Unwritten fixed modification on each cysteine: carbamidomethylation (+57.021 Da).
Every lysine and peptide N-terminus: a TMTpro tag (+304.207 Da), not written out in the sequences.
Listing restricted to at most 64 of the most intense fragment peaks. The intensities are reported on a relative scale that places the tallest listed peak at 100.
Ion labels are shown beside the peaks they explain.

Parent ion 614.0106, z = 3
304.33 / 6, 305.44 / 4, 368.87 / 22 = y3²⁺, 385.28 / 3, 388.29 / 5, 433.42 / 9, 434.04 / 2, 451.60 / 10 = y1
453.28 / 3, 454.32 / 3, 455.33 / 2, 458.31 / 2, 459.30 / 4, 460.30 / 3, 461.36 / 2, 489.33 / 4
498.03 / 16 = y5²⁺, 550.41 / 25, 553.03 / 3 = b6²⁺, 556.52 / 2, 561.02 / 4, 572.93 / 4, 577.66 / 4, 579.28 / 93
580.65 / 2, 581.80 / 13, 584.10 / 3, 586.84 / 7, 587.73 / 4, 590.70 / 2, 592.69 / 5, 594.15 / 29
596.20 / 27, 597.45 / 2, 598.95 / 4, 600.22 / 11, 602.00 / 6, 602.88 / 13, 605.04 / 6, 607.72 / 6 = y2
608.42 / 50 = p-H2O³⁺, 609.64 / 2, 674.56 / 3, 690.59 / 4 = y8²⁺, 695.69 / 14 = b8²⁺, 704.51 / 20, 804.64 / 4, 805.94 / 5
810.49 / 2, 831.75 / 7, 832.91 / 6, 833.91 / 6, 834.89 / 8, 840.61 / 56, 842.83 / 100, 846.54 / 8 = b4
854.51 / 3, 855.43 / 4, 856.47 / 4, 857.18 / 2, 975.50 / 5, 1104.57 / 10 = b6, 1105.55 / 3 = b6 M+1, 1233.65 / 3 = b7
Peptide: RQQEEEERK
Posterior probability: 0.98
PTMs: only the fixed ones; Chemical formula: C64[13C]14H132N20[15N]4O26; Theoretical neutral mass: 1839.0096 Da; Cleavages seen: 5 of 8; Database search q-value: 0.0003; Organism: Homo sapiens

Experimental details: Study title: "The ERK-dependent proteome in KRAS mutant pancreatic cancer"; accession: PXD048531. The sample comes from Homo sapiens. Sample conditions: material: cultured cells; health: pancreatic ductal adenocarcinoma (KRAS mutant); extract: total peptides (global proteome); multiplexed conditions: SCH772984 1 uM vs vehicle (DMSO), 1 h and 24 h; fraction: 8. Protein cleavage by trypsin. Recorded with CID fragmentation (instrument: Orbitrap Fusion Lumos). Fragment tolerance: 0.5 m/z.